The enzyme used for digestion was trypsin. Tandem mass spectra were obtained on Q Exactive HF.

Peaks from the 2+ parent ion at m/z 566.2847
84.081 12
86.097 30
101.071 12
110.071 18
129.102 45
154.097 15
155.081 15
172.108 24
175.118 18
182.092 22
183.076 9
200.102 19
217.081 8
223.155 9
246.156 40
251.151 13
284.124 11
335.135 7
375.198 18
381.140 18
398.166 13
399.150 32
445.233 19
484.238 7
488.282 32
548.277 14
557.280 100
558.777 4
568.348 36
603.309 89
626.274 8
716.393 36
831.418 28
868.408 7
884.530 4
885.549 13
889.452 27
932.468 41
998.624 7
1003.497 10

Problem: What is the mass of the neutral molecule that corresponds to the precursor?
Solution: That works out to 1130.555 Da: (m/z − 1.00728) × 2.

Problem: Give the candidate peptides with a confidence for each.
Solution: QATDIDIEAR - confident, 99%

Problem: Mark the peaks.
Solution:
m/z 175.118: y1
m/z 246.156: y2
m/z 375.198: y3
m/z 488.282: y4
m/z 603.309: y5
m/z 716.393: y6
m/z 831.418: y7
m/z 932.468: y8
m/z 1003.497: y9
m/z 200.102: b2
m/z 182.092: b2-H2O
m/z 183.076: b2-NH3
m/z 284.124: b3-NH3
m/z 398.166: b4-H2O
m/z 399.150: b4-NH3
m/z 626.274: b6-H2O
m/z 868.408: b8-H2O
m/z 101.071: a1
m/z 172.108: a2
m/z 557.280: p-H2O^2
m/z 217.081: int. TD
m/z 86.097: imm. L/I

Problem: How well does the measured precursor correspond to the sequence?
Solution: Calculated m/z 566.2857 implies an error of -1.7 ppm.

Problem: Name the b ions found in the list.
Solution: b2.

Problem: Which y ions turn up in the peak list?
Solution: y1, y2, y3, y4, y5, y6, y7, y8 and y9.

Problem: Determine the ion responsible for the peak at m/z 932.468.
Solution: m/z: 932.468 | Ion: y8 | Description: the last 8 residues (TDIDIEAR), charge 1+